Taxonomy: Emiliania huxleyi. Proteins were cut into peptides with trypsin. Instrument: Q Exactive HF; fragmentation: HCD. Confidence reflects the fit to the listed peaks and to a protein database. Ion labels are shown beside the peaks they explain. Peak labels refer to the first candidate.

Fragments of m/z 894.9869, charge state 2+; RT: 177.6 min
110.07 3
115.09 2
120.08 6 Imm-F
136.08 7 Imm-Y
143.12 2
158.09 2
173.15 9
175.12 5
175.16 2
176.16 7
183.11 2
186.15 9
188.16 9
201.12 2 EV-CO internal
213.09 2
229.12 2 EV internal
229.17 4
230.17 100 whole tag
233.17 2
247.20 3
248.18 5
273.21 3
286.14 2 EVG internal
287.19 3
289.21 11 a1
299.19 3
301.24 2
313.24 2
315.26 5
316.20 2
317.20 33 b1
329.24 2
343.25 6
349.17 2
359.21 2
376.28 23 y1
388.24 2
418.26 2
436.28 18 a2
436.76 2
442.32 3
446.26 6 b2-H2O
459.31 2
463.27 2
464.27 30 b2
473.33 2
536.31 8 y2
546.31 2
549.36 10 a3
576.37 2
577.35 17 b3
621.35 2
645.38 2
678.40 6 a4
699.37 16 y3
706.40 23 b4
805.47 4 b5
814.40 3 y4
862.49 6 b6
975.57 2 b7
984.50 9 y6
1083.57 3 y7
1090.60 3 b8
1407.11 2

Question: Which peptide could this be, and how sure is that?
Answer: (tmt)-SFIEVGIDYC(cam)K(tmt)
Estimated probability: 99%
Not ruled out: none close

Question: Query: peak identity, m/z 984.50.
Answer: That's y6 at m/z 984.50, in other words the last 6 residues (GIDYCK), charge 1+.

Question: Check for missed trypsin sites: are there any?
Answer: None.

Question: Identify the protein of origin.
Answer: Enoyl-ACP reductase (EMIHUDRAFT_462385, R1DPI9), residues 286 to 296.